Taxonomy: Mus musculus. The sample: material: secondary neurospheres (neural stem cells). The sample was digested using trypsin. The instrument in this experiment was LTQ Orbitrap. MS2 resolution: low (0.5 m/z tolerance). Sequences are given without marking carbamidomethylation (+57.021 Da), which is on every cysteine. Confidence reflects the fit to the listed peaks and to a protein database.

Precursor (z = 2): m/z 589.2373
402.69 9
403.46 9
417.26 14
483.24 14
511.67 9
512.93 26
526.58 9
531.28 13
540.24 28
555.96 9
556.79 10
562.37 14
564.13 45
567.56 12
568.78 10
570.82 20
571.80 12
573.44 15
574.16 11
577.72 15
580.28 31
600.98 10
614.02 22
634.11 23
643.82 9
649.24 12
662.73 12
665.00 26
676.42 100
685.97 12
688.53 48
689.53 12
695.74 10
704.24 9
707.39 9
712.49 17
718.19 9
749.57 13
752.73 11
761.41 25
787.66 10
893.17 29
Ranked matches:
* DSDVFTDLS(+79.97)V | 90%
Modified residues: phosphorylation on S9
Molecular formula: C47H73N10O23P
Mass error: +1.1 ppm
Bond coverage: 3 of 9
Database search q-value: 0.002
From protein: Activating signal cointegrator 1 complex subunit 3 (Ascc3, E9PZJ8)
Position in protein: 2189-2198
Protein's organism: Mus musculus
Observed mass: 1176.460 Da
Stretches of unproven order: D1-F5, D7-L8, S9-V10
Annotated peaks: 512.93 -> y_4, 540.24 -> p-H3PO4++, 564.13 -> b_5, 580.28 -> p-H2O++, 614.02 -> y_5, 665.00 -> b_6, 893.17 -> b_8